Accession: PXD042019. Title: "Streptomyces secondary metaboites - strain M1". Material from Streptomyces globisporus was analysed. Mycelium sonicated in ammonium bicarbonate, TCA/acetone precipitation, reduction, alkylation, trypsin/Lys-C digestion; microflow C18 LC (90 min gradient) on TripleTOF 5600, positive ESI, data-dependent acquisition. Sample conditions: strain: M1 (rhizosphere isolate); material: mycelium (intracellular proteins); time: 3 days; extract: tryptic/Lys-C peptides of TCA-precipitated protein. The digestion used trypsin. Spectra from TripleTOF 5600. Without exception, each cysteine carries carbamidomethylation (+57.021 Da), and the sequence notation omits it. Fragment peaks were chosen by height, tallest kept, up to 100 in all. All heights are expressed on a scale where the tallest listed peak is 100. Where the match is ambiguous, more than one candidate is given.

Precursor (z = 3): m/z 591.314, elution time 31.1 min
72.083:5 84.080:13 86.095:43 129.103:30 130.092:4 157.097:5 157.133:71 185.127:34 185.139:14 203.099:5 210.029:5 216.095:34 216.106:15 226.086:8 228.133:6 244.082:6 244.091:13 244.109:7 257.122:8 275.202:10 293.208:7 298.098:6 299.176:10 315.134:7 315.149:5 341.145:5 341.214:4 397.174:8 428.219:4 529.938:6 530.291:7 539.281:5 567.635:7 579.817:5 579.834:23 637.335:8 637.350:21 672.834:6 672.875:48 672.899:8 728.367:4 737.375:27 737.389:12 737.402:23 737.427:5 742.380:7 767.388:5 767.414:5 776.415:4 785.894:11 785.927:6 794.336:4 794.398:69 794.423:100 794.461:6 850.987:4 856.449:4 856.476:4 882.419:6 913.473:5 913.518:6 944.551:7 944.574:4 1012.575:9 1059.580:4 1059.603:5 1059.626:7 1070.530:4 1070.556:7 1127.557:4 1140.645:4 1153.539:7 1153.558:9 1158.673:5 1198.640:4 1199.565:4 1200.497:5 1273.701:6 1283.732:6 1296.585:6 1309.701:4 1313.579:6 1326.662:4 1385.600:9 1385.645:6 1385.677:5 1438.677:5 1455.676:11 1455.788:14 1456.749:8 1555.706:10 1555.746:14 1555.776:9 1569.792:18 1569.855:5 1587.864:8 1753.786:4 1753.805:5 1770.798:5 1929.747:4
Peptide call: ALNEADVDNNRATLKK
Posterior probability: 90%
Next best: none in contention
Chemical formula: C73H126N24O27
Theoretical neutral mass: 1770.9224 Da
Explained intensity: 43%
Bonds covered: 8 of 15
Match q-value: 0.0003
Fragment assignments:
72.08  imm. V
84.08  imm. K-NH3
86.10  imm. L/I
129.10  y(1)-H2O
157.13  a(2)
185.13  b(2)
299.18  b(3)
315.13  int. NEA
428.22  b(4)
530.29  y(9)^2+
567.64  y(15)^3+
579.83  y(10)^2+
637.35  y(11)^2+
672.88  y(12)^2+
728.37  y(13)-H2O^2+
737.39  y(13)^2+
785.89  y(14)-NH3^2+
794.40  y(14)^2+
944.57  y(8)
1059.58  y(9)
1140.65  y(10)-H2O
1158.67  y(10)
1273.70  y(11)
1455.79  y(13)-H2O
1456.75  y(13)-NH3
1569.79  y(14)-H2O